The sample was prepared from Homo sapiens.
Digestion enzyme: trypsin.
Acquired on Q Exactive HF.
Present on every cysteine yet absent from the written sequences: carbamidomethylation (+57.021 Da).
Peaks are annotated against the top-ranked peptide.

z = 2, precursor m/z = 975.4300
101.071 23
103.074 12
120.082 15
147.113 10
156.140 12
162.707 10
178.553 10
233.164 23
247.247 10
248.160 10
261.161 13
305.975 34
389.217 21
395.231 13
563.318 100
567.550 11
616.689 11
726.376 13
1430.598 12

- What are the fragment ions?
  101.071 (Imm-Q), 120.082 (Imm-F), 147.113 (y1), 233.164 (a2), 248.160 (y2), 261.161 (b2), 389.217 (b3), 395.231 (y3), 563.318 (y5), 726.376 (y6), 1430.598 (y13)

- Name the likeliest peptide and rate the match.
  FLQMSNDDSDAYPAFTK
Confidence: 99%

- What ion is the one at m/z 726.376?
  Ion y6 is the peak at m/z 726.376: the last 6 residues (YPAFTK), charge 1+.

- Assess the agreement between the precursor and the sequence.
  The m/z should be 975.4329 in theory, so the error is -3.0 ppm.